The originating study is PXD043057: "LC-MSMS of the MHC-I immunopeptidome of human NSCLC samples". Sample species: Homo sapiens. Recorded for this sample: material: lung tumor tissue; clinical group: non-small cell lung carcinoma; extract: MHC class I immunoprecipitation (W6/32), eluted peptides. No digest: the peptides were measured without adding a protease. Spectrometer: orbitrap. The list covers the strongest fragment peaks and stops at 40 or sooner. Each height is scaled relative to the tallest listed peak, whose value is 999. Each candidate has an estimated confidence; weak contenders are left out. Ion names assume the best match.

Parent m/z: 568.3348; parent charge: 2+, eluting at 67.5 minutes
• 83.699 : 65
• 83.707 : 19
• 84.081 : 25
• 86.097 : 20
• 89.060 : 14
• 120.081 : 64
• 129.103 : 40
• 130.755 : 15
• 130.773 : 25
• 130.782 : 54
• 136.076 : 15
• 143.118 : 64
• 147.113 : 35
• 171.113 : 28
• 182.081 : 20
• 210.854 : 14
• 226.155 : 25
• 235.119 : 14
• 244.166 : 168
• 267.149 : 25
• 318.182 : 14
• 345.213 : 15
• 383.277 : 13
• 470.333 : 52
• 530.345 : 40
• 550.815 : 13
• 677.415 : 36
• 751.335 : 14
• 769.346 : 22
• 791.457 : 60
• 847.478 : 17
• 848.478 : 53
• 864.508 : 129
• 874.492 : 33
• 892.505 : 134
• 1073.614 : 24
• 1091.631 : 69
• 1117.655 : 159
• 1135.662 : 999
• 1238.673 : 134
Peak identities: 147.11 is y1 +K, 244.17 is y2 +P, 345.21 is y3 +T, 383.28 is b3 +RIL, 530.35 is b4 +F, 677.42 is b5 +F, 791.46 is b6 +N, 892.51 is b7 +T, 129.10 is y1-H2O, 226.16 is y2-H2O, 874.49 is b7-H2O, 864.51 is a7, 1135.66 is prec, 84.08 is K-NH3 immonium, 86.10 is L/I immonium, 120.08 is F immonium
Peptide matches:
1) RILFFNTPK (confidence 99%)
Modified residues: none
Monoisotopic mass: 1134.6550 Da
Intensity explained: 66%
Bond coverage: 6 of 8
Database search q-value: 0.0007
Residues the ladder does not order: R1-L3